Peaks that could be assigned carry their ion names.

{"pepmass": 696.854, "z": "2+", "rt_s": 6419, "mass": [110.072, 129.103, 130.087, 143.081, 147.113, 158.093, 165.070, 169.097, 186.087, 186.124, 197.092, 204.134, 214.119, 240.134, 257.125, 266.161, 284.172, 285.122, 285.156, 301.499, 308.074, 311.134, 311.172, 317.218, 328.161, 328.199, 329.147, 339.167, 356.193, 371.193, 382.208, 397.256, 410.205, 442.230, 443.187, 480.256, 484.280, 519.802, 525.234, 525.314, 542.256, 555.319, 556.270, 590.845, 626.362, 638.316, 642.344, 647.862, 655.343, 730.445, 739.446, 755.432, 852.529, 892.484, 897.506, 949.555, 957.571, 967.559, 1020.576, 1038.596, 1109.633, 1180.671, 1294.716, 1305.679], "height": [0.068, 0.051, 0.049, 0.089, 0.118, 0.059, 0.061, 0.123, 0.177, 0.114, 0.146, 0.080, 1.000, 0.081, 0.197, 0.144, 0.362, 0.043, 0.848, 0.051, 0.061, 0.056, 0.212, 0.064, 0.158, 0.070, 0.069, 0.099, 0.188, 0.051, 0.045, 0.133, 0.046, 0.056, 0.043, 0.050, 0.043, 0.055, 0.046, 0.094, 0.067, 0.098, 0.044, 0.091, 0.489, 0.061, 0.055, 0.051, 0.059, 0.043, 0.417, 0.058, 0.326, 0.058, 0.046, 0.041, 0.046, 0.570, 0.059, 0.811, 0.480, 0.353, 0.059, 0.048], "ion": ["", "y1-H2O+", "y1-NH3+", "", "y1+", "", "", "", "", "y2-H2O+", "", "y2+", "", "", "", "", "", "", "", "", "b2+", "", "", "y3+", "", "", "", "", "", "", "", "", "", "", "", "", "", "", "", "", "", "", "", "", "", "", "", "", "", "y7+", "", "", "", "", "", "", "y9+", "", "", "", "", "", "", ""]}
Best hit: M[+15.9949]C[+57.0215]QNLNVSLLGK, 90%
PTMs: oxidation on M1 and carbamidomethylation on C2
Calculated mass: 1391.6901 Da
Intensity explained: 6%
Bond coverage: 6 of 11
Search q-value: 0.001
Taxon: Gallus gallus
Precursor neutral mass: 1391.693 Da
Order taken from the database: M1-C2, N4-L5, N6-L9
Probable second peptide in the scan: VNAAADLITQIHK (2+, m/z 697.39): 214.119 b2+, 284.172 y2+, 285.156 b3+, 356.193 b4+, 397.256 y3+, 525.314 y4+, 542.256 b6+, 626.362 y5+, 655.343 b7+, 739.446 y6+, 852.529 y7+, 967.559 y8+, 1038.596 y9+, 1109.633 y10+, 1180.671 y11+, 1294.716 y12+

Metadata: Recorded for this sample: organism: Gallus gallus; fraction: high-pH fraction 7. Proteins were proteolysed with trypsin. Acquired on Q Exactive with HCD.